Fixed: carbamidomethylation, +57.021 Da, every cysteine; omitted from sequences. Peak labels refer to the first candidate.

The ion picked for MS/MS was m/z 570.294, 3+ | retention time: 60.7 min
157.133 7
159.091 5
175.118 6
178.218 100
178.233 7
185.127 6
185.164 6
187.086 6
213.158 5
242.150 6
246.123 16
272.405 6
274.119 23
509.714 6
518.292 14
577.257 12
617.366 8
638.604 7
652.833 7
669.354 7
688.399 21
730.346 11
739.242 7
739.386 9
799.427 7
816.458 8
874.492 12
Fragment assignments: 518.292 y3, 617.366 y4, 688.399 y5, 816.458 y6, 274.119 b2, 730.346 b6, 799.427 y6-17, 652.833 y10-18^2+, 246.123 a2, 159.091 W immonium
Call: SWLQQSYQAVK[GG]EK
How sure: 0.98
Calculated mass: 1707.8580 Da; From protein: BSD domain-containing protein 1 (BSDC1, Q9NW68); Location: 12-24; Organism: Homo sapiens; Residues whose order the peaks leave open: S1-W2, L3-S6, K11-K13

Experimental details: The sample analysed here came from Homo sapiens. Conditions of this sample: strain: HEK293T; material: cells; extract: K-ε-GG ubiquitin remnant peptide enrichment. Protein cleavage by trypsin. Instrument and fragmentation method: Orbitrap Fusion Lumos, HCD.